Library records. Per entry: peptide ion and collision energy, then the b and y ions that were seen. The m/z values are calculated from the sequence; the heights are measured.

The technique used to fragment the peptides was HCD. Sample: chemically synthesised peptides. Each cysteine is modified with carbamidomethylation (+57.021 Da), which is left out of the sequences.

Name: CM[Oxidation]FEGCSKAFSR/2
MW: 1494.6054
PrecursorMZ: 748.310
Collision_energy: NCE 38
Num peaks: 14
175.12 353 y1
262.15 168 y2
308.07 524 b2
409.22 223 y3
455.14 114 b3
480.26 392 y4
521.24 77 y9^2
594.78 99 y10^2
608.35 111 y5
695.38 274 y6
855.41 200 y7
912.44 999 y8
1041.48 503 y9
1188.55 713 y10

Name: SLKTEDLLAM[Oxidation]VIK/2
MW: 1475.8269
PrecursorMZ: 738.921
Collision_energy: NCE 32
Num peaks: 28
147.11 301 y1
201.12 184 b2
260.20 290 y2
329.22 175 b3
359.27 150 y3
430.27 331 b4
450.76 53 b8^2
486.27 75 b9^2
506.30 181 y4
559.31 124 b5
559.79 89 b10^2
577.34 311 y5
609.33 21 b11^2
638.86 999 y11^2
674.34 136 b6
690.42 213 y6
695.40 56 y12^2
787.42 113 b7
803.51 238 y7
900.50 100 b8
918.53 300 y8
971.54 110 b9
1047.58 391 y9
1118.58 100 b10
1148.62 884 y10
1217.64 77 b11
1276.72 162 y11
1330.73 25 b12

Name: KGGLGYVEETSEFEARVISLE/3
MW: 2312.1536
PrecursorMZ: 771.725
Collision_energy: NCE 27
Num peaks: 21
148.06 719 y1
261.14 320 y2
348.18 228 y3
517.76 36 b10^2
576.31 79 b6
675.38 74 b7
699.33 43 b13^2
763.85 49 b14^2
787.47 157 y7
804.43 101 b8
877.42 177 b16^2
916.51 192 y8
926.96 304 b17^2
933.47 94 b9
983.50 999 b18^2
1027.02 544 b19^2
1034.52 151 b10
1036.02 123 y18^2
1063.58 151 y9
1083.56 361 b20^2
1250.59 69 b12

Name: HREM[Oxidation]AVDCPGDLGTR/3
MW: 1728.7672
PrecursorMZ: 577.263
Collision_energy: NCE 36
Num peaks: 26
175.12 68 y1
212.11 13 b3^2
276.17 24 y2
285.63 227 b4^2
294.17 58 b2
321.14 271 b5^2
333.19 132 y3
358.19 277 y7^2
370.68 118 b6^2
423.21 12 b3
428.19 416 b7^2
438.21 35 y8^2
446.27 633 y4
508.21 54 b8^2
561.30 147 y5
570.25 38 b4
618.32 445 y6
641.28 179 b5
642.76 11 b11^2
715.37 999 y7
740.35 62 b6
855.38 261 b7
875.40 222 y8
990.43 195 y9
1015.41 39 b8
1089.50 19 y10

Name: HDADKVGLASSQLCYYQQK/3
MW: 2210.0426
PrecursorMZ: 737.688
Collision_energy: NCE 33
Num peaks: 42
147.11 181 y1
253.09 684 b2
275.17 252 y2
324.13 68 b3
333.66 57 b6^2
362.17 39 b7^2
403.23 250 y3
418.72 114 b8^2
439.16 314 b4
445.20 53 y6^2
454.24 134 b9^2
497.75 94 b10^2
501.74 21 y7^2
541.27 99 b11^2
566.29 528 y4
567.25 207 b5
605.30 324 b12^2
609.28 17 y9^2
661.84 174 b13^2
666.32 147 b6
723.34 132 b7
729.36 533 y5
741.85 136 b14^2
823.39 96 b15^2
836.43 178 b8
889.39 999 y6
904.92 53 b16^2
907.46 212 b9
944.47 20 y16^2
968.95 25 b17^2
979.99 39 y17^2
994.50 74 b10
1002.47 651 y7
1037.50 77 y18^2
1081.53 62 b11
1130.53 173 y8
1209.59 50 b12
1217.56 221 y9
1304.59 298 y10
1322.67 29 b13
1375.63 159 y11
1545.74 50 y13

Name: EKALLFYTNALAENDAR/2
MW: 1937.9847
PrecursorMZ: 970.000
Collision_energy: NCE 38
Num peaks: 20
175.12 250 y1
246.16 999 y2
258.14 346 b2
329.18 438 b3
361.18 68 y3
442.27 190 b4
475.23 193 y4
555.35 50 b5
604.27 75 y5
675.31 178 y6
702.42 17 b6
788.39 168 y7
859.43 179 y8
973.47 263 y9
1074.52 433 y10
1237.58 549 y11
1384.65 714 y12
1497.73 307 y13
1610.82 84 y14
1681.85 51 y15

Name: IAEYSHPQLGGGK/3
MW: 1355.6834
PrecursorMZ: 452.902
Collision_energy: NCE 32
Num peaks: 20
147.11 163 y1
185.13 178 b2
204.13 75 y2
261.16 64 y3
314.17 16 b3
318.18 151 y4
328.69 60 y7^2
397.22 148 y8^2
431.26 124 y5
440.74 106 y9^2
522.27 202 y10^2
559.32 39 y6
577.29 16 b11^2
586.79 180 y11^2
622.31 490 y12^2
656.37 999 y7
793.43 89 y8
880.46 137 y9
926.44 19 b8
1043.53 59 y10

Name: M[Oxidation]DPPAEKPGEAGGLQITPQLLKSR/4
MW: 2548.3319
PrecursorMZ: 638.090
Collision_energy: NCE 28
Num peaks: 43
175.12 23 y1
252.17 5 y4^2
262.15 27 y2
263.07 511 b2
308.71 8 y5^2
360.12 102 b3
390.25 56 y3
421.27 360 y7^2
457.18 12 b4
471.79 113 y8^2
503.33 72 y4
528.21 15 b5
528.33 42 y9^2
589.00 51 y17^3
592.36 50 y10^2
598.77 6 b12^2
616.41 67 y5
627.28 30 b13^2
631.70 20 y18^3
648.90 22 y11^2
657.25 22 b6
674.72 14 y19^3
677.41 17 y12^2
683.82 31 b14^2
698.40 41 y20^3
705.92 48 y13^2
730.75 366 y21^3
741.44 35 y14^2
744.47 31 y6
747.85 64 b15^2
763.10 999 y22^3
801.44 14 y23^3
804.39 14 b16^2
834.48 23 y16^2
841.53 532 y7
854.91 8 b17^2
883.00 123 y17^2
942.57 148 y8
1011.57 6 y19^2
1055.66 67 y9
1095.62 11 y21^2
1183.72 30 y10
1366.63 7 b14

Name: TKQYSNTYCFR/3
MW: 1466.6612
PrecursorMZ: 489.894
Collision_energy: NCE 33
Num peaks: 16
175.12 181 y1
230.15 123 b2
241.61 40 y3^2
304.66 12 b5^2
322.19 229 y2
323.14 37 y4^2
358.21 93 b3
482.22 999 y3
521.27 58 b4
608.30 41 b5
645.28 606 y4
722.35 77 b6
746.33 172 y5
823.39 46 b7
860.37 69 y6
947.40 16 y7